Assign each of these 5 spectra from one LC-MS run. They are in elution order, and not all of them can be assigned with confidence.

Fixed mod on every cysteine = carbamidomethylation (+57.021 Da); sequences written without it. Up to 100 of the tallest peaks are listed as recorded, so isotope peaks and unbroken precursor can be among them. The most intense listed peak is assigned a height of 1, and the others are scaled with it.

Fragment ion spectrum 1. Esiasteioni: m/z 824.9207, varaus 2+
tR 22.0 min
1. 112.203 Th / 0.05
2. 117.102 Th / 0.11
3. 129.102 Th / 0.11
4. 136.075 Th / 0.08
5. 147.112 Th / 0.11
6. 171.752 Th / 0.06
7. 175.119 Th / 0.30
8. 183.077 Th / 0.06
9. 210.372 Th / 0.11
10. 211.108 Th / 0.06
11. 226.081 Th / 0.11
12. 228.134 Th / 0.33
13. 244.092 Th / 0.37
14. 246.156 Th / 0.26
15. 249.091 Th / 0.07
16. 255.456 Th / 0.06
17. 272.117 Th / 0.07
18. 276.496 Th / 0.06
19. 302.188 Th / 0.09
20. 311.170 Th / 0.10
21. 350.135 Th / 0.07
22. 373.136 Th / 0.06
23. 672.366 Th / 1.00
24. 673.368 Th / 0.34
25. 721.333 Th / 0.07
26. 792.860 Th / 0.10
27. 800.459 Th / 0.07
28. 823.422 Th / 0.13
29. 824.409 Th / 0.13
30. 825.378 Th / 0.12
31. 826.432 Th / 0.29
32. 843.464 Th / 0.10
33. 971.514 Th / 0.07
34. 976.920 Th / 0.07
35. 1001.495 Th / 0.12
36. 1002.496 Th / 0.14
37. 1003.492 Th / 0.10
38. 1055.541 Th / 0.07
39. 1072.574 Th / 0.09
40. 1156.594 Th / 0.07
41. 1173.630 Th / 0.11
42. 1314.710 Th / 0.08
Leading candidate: VQTM[Oxidation]TTQK[Carbamyl]PSLEAR
Est. probability: 0.85
Lower-ranked matches: something unlisted (0.15)
Chemical formula: C67H117N21O25S | Species: Phaeodactylum tricornutum | Order not shown by the fragments: V1-Q2, T3-M4, P9-E12
Interpreted peaks: y1+ = 175.119, b2-NH3+ = 211.108, b2+ = 228.134, y2+ = 246.156, internal TM[Oxidation] = 249.091, b3-H2O+ = 311.170, y6+ = 672.366, y6+ iso1 = 673.368, y7+ = 843.464, y8+ = 971.514, y9-NH3+ = 1055.541, y9+ = 1072.574, y10-NH3+ = 1156.594, y10+ = 1173.630

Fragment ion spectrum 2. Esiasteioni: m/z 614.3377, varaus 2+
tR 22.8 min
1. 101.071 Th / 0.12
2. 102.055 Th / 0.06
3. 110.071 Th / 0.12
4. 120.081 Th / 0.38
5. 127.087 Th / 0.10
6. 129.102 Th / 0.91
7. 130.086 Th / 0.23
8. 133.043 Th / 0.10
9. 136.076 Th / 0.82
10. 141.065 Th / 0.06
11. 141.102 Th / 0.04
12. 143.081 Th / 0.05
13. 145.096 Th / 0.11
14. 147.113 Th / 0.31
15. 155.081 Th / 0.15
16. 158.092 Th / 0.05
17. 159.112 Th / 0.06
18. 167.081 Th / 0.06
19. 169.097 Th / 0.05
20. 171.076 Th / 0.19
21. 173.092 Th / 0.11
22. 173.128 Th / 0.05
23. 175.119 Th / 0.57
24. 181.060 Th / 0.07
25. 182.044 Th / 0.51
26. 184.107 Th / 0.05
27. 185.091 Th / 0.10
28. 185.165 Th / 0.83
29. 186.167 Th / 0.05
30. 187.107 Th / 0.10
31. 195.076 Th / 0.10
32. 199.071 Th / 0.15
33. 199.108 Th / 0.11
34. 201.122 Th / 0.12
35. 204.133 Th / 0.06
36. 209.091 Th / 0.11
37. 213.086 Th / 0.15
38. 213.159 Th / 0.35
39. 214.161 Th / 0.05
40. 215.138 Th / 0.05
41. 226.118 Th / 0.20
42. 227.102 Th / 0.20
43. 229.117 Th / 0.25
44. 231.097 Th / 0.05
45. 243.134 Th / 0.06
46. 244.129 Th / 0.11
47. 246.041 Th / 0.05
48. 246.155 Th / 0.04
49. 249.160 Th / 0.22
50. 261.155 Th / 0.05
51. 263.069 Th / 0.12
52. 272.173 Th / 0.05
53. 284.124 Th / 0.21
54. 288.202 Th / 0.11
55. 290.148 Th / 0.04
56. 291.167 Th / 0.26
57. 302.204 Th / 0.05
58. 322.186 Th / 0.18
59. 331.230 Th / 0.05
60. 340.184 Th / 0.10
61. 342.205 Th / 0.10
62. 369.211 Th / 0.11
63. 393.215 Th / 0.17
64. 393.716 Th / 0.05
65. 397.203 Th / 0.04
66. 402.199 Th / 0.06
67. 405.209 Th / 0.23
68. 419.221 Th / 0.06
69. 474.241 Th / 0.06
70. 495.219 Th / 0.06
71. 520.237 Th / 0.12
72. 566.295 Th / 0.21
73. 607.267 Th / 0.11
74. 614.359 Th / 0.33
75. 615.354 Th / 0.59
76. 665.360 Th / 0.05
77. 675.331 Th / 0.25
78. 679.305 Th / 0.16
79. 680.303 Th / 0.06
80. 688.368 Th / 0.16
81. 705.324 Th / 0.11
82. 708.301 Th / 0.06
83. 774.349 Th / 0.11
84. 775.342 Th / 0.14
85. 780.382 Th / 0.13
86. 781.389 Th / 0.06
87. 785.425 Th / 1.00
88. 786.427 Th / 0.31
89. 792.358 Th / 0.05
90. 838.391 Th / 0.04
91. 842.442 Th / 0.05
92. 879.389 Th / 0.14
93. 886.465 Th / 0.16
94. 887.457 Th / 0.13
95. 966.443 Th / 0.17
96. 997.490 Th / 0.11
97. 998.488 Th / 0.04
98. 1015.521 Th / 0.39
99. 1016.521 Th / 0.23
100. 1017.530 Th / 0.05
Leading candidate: VIETPGSGNVVR
Est. probability: 0.80
Lower-ranked matches: something unlisted (0.20)
Interpreted peaks: immonium E = 102.055, y1-NH3+ = 158.092, y1+ = 175.119, a2+ = 185.165, a2+ iso1 = 186.167, b2+ = 213.159, b2+ iso1 = 214.161, b3+ = 342.205, y8++ = 393.215, y8++ iso1 = 393.716, y7+ = 688.368, y8+ = 785.425, y8+ iso1 = 786.427, b9-NH3+ = 838.391, y9+ = 886.465, y10-H2O+ = 997.490, y10-H2O+ iso1 = 998.488, y10+ = 1015.521, y10+ iso1 = 1016.521, y10+ iso2 = 1017.530

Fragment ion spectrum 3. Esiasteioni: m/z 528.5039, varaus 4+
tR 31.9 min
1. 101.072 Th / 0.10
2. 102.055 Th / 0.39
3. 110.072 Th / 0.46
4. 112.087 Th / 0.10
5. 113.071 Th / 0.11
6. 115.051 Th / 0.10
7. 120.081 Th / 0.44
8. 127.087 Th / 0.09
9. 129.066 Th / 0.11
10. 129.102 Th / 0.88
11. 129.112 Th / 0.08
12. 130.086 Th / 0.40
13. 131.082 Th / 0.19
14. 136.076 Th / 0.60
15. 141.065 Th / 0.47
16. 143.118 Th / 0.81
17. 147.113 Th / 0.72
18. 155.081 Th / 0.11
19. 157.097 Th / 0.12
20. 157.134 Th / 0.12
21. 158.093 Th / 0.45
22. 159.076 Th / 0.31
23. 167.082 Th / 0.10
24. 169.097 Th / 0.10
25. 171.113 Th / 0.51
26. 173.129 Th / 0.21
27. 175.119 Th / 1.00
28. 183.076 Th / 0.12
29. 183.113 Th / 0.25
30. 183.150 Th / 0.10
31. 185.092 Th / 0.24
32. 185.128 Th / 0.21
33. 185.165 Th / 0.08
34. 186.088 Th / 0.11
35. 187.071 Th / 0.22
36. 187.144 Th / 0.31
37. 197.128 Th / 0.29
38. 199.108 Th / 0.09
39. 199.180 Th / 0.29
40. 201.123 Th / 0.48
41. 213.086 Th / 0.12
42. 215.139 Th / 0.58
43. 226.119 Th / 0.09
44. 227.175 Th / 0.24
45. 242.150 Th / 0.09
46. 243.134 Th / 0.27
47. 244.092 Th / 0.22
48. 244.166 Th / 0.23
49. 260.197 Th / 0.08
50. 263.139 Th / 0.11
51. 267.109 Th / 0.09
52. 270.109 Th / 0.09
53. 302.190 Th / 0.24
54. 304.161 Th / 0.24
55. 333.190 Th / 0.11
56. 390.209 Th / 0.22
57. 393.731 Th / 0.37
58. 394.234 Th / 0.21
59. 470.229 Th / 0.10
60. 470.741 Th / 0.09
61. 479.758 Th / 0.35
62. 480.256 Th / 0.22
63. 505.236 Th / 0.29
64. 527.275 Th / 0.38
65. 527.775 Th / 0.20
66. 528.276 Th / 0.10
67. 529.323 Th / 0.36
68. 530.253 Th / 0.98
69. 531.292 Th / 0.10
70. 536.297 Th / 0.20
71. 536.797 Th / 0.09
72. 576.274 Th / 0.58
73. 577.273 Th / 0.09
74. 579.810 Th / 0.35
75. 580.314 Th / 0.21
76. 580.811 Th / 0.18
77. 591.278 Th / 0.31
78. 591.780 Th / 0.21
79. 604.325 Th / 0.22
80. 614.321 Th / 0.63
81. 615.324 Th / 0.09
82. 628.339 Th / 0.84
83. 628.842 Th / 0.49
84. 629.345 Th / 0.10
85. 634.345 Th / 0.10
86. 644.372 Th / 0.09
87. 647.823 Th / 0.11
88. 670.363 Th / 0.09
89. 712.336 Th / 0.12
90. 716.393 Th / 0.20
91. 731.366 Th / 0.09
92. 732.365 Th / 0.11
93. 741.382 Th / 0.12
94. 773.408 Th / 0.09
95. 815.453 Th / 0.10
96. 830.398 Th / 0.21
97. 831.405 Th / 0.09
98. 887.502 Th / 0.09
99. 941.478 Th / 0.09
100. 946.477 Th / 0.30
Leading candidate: NADDHNSTPSIGDVNELRR as its M+1 isotope
Est. probability: 0.85
Lower-ranked matches: something unlisted (0.15)
Chemical formula: C84H136N30O34 | Species: Phaeodactylum tricornutum | Order not shown by the fragments: N1-A2, D3-T8, G12-D13, V14-R18
Interpreted peaks: immonium E = 102.055, immonium H = 110.072, immonium R-NH3 = 112.087, immonium R = 129.112, a2+ = 158.093, y1+ = 175.119, b2+ = 186.088, y6++ = 393.731, y6++ iso1 = 394.234, y8-H2O++ = 470.741, y8++ = 479.758, y8++ iso1 = 480.256, y9++ = 536.297, y9++ iso1 = 536.797, y10++ = 579.810, y10++ iso1 = 580.314, y10++ iso2 = 580.811, y11++ = 628.339, y11++ iso1 = 628.842, y11++ iso2 = 629.345, y5-NH3+ = 670.363, y8-NH3+ = 941.478

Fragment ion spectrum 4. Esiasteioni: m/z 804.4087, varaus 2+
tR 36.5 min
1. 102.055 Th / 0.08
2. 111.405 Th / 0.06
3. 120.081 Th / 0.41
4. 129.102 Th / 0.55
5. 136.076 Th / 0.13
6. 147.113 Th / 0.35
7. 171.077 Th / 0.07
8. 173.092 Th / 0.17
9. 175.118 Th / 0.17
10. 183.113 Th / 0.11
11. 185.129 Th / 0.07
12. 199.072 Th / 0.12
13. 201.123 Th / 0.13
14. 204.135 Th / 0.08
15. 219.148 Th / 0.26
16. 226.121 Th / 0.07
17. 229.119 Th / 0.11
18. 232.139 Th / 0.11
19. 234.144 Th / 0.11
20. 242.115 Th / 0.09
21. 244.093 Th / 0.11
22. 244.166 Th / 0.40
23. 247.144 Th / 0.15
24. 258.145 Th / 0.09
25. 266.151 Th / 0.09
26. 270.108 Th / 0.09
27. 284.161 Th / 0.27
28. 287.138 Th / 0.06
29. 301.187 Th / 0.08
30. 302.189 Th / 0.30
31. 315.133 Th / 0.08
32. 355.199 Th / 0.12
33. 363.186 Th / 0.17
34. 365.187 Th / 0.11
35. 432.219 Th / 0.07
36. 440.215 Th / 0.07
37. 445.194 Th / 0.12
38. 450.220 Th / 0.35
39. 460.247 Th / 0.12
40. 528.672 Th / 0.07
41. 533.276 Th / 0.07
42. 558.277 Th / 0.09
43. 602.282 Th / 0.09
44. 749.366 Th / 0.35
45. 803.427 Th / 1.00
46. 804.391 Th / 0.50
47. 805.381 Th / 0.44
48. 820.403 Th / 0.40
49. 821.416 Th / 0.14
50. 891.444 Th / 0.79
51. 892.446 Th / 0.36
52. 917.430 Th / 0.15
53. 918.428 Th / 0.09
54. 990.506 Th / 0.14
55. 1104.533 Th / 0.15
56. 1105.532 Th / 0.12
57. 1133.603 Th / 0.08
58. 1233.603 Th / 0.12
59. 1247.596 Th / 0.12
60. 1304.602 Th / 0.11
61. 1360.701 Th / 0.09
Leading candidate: VFLDSKDQVDVEGR as its M+1 isotope
Est. probability: 0.80
Lower-ranked matches: something unlisted (0.20)
Interpreted peaks: immonium E = 102.055, immonium F = 120.081, y1+ = 175.118, a2+ = 219.148, y2+ = 232.139, b2+ = 247.144, y8-H2O++ = 450.220, y4+ = 460.247, y10-NH3++ = 558.277, y8+ = 917.430, y8+ iso1 = 918.428, y11+ = 1247.596

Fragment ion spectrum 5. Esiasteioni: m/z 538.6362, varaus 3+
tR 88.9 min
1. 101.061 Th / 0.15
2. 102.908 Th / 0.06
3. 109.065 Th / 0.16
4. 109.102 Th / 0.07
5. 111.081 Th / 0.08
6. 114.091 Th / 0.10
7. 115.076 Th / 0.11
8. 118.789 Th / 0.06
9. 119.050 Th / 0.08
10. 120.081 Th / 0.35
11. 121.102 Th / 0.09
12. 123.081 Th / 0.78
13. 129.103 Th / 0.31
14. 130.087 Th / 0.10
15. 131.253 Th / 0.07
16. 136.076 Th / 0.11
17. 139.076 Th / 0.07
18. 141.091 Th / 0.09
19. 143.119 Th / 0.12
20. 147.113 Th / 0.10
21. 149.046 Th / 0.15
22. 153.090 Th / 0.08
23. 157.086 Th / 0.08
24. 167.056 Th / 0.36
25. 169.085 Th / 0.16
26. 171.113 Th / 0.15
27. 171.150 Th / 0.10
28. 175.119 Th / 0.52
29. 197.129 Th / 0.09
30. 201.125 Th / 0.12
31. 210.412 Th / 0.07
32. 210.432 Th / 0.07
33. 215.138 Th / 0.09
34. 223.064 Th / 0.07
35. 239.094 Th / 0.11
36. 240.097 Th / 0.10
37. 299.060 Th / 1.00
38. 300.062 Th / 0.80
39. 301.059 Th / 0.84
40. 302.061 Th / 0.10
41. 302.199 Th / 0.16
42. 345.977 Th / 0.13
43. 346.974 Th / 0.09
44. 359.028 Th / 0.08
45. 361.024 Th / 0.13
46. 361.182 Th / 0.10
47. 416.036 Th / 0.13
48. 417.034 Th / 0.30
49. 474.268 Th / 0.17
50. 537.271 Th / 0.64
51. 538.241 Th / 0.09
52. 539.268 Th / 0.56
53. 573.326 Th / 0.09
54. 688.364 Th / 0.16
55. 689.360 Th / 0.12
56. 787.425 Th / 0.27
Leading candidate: VALASDAVVVDVIADR as its M+1 isotope
Est. probability: 0.90
Chemical formula: C70H121N19O24 | Species: Phaeodactylum tricornutum | Order not shown by the fragments: V1-A2, L3-V9, D11-V12, A14-D15
Interpreted peaks: a2+ = 143.119, b2+ = 171.113, y1+ = 175.119, y3+ = 361.182, y4+ = 474.268, y6+ = 688.364, y7+ = 787.425

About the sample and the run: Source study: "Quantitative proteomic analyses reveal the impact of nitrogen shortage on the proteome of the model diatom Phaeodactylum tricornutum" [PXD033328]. Species sampled: Phaeodactylum tricornutum. 20 µg protein stacked in NuPAGE gel, in-gel trypsin digestion, tip-based strong cation exchange into 4 fractions, C18 desalting; nanoLC (Reprosil C18, 140 min gradient) on Q Exactive HF, data-dependent MS/MS. Recorded for this sample: strain: Pt1 CCMP2561; material: cells; time: 7 days. The enzyme used for digestion was trypsin. Peptides were fragmented with HCD and the spectra were recorded on Q Exactive HF.